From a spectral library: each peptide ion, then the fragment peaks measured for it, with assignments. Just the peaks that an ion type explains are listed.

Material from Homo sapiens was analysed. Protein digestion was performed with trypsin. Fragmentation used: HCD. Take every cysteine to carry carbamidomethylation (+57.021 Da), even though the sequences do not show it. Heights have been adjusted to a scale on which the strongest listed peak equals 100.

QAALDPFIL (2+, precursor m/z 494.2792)
(120.081 100) "imm. F", (132.102 29) "y1", (200.102 13) "b2", (245.186 35) "y2", (271.139 20) "b3", (300.154 13) "internal-ALD",
(367.196 12) "b4-NH3", (481.239 50) "b5-H2O", (482.223 17) "b5-NH3", (499.250 39) "b5", (596.303 20) "b6", (725.359 11) "b7-H2O",
(743.369 42) "b7"
Confidence: 99%

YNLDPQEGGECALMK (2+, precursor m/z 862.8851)
(101.071 8) "imm. Q", (129.102 15) "y1-H2O", (130.086 7) "y1-NH3", (136.076 50) "imm. Y", (147.113 10) "y1", (226.118 21) "internal-PQ",
(228.134 10) "internal-NL", (250.118 8) "a2", (261.087 13) "b2-NH3", (278.113 75) "b2", (278.153 14) "y2", (343.160 8) "internal-NLD",
(355.161 11) "internal-PQE", (391.197 9) "b3", (506.225 9) "b4", (610.276 35) "y11^2+", (622.304 7) "y5", (865.390 24) "y8",
(994.435 21) "y9", (1122.486 6) "y10", (1219.542 100) "y11", (1334.567 18) "y12"
Confidence: 99%